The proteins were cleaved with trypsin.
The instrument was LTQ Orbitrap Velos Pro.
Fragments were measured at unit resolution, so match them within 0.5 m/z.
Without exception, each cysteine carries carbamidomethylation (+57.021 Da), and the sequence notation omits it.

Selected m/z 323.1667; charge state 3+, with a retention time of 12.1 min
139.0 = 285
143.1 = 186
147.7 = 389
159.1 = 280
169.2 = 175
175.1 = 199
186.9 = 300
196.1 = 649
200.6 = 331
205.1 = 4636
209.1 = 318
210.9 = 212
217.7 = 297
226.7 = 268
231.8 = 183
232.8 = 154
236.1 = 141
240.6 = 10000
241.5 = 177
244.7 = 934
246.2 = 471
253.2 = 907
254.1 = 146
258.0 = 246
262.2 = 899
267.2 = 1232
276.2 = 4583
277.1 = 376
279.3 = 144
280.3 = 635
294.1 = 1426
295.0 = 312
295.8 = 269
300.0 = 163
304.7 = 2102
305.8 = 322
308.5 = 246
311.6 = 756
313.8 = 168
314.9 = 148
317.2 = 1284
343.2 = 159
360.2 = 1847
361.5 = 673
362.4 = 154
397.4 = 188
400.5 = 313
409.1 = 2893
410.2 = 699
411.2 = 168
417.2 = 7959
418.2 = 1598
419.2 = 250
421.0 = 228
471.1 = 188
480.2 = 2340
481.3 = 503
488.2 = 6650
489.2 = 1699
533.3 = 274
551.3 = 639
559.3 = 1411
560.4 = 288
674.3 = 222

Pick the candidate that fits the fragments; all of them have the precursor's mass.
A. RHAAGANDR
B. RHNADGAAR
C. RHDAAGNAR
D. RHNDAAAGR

Candidate C, RHDAAGNAR. A count of matched b and y ions gives 5 for A, 14 for B, 21 for C and 10 for D.

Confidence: very strong
Ion assignments:
240.6,b4^2
417.2,y4
488.2,y5
205.1,b3^2
276.2,b5^2
409.1,b3
480.2,b4
304.7,b6^2
360.2,y3
489.2,y5 iso1
418.2,y4 iso1
294.1,b2
559.3,y6
317.2,prec-18^3
267.2,b5-18^2
244.7,y5^2
410.2,b3 iso1
551.3,b5
280.3,y6^2
481.3,b4 iso1
246.2,y2
209.1,y4^2
560.4,y6 iso1
674.3,y7